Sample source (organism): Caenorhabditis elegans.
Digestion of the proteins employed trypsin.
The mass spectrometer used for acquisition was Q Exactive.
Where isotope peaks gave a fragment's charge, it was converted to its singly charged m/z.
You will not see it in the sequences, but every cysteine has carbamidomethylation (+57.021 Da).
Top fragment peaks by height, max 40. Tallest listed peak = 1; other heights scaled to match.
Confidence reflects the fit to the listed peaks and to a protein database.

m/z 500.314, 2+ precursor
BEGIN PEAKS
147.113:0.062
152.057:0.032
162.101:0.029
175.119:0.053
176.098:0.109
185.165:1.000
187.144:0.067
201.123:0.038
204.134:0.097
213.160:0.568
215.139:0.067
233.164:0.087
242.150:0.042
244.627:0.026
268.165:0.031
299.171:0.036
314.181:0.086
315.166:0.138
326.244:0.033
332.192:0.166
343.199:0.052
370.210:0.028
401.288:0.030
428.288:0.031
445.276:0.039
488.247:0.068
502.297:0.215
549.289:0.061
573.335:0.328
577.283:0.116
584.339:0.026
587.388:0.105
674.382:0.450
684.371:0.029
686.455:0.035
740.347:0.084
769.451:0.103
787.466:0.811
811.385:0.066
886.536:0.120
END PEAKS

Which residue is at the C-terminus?
K (lysine).

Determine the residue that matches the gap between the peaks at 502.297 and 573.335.
The separation is 71.038, consistent with alanine (A) at residue mass 71.037.

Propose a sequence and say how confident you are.
IVLTAGLQGK (firm)

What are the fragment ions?
147.113 is y1; 204.134 is y2; 332.192 is y3; 445.276 is y4; 502.297 is y5; 573.335 is y6; 674.382 is y7; 787.466 is y8; 886.536 is y9; 213.160 is b2; 326.244 is b3; 314.181 is y3-H2O; 315.166 is y3-NH3; 769.451 is y8-H2O; 185.165 is a2; 187.144 is internal LT-CO; 215.139 is internal LT; 242.150 is internal LQ; 299.171 is internal GLQ; 343.199 is internal LTAG; 370.210 is internal AGLQ

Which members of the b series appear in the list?
b2 and b3.

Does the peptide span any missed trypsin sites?
Zero missed sites.

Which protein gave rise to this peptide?
CSD domain-containing protein (cey-3, P91398), residues 58 to 67.